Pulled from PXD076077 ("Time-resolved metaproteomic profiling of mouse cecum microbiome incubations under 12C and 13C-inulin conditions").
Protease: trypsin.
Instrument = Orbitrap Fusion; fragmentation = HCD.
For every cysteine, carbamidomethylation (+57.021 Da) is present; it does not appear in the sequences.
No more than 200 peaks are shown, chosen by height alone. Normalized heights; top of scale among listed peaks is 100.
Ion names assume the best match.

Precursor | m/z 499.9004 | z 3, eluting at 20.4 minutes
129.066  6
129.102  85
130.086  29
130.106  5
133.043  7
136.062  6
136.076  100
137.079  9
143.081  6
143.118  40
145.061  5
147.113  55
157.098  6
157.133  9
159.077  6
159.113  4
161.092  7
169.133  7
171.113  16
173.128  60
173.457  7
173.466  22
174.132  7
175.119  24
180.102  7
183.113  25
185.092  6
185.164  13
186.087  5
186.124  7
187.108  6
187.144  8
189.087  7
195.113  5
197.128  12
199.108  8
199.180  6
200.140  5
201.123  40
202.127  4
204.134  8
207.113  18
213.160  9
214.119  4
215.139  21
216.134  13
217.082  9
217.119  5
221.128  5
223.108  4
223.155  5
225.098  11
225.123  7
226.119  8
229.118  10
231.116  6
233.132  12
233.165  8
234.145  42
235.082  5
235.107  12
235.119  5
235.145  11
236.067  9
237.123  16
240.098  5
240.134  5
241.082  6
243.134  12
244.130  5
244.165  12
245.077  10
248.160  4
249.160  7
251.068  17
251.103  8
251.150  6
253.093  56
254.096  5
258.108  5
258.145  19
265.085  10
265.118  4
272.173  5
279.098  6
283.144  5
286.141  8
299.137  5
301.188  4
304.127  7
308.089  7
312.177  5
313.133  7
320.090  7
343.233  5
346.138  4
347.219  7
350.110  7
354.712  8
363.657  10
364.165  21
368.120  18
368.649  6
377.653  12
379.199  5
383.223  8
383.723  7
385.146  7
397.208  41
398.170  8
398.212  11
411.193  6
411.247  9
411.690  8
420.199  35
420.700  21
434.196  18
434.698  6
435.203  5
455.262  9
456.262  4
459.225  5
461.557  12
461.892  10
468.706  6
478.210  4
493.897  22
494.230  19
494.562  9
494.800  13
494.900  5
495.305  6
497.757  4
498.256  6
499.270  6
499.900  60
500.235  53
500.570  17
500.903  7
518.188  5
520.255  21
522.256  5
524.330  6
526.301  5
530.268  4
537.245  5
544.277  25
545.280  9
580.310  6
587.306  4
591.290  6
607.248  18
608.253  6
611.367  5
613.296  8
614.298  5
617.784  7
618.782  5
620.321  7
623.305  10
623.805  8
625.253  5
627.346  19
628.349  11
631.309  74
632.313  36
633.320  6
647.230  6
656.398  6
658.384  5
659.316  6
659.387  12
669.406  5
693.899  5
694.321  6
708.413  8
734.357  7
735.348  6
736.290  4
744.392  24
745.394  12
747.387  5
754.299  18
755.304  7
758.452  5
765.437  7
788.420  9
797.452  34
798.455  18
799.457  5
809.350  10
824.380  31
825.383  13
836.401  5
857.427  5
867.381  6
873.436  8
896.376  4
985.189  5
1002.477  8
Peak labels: 147.113 (y1), 234.145 (y2), 397.208 (y3), 199.108 (y3²⁺), 544.277 (y4), 631.309 (y5), 744.392 (y6), 873.436 (y7), 1002.477 (y8), 623.305 (y10²⁺), 461.557 (y11³⁺), 253.093 (b2), 368.120 (b3), 625.253 (b5), 313.133 (b5²⁺), 754.299 (b6), 377.653 (b6²⁺), 867.381 (b7), 434.196 (b7²⁺), 129.102 (y1-H2O), 130.086 (y1-NH3), 216.134 (y2-H2O), 217.119 (y2-NH3), 379.199 (y3-H2O), 613.296 (y5-H2O), 235.082 (b2-H2O), 350.110 (b3-H2O), 240.098 (b4-NH3²⁺), 607.248 (b5-H2O), 304.127 (b5-H2O²⁺), 736.290 (b6-H2O), 368.649 (b6-H2O²⁺), 468.706 (b8-H2O²⁺), 225.098 (a2), 493.897 (prec-H2O³⁺), 499.900 (prec³⁺), 398.170 (int. SFY), 136.076 (immonium Y), 130.106 (y1-H2O iso1), 137.079 (immonium Y iso1), 254.096 (b2 iso1), 398.212 (y3 iso1), 434.698 (b7²⁺ iso1), 435.203 (b7²⁺ iso2), 461.892 (y11³⁺ iso1), 494.230 (prec-H2O³⁺ iso1), 494.562 (prec-H2O³⁺ iso2), 494.900 (prec-H2O³⁺ iso3), 500.235 (prec³⁺ iso1), 500.570 (prec³⁺ iso2), 500.903 (prec³⁺ iso3), 545.280 (y4 iso1), 608.253 (b5-H2O iso1), 614.298 (y5-H2O iso1), 623.805 (y10²⁺ iso1), 632.313 (y5 iso1), 633.320 (y5 iso2), 745.394 (y6 iso1), 755.304 (b6 iso1)
First choice: DHDKEELSFYSK [secure, 99%]
Elemental formula: C66H96N16O24
Stretches of unproven order: none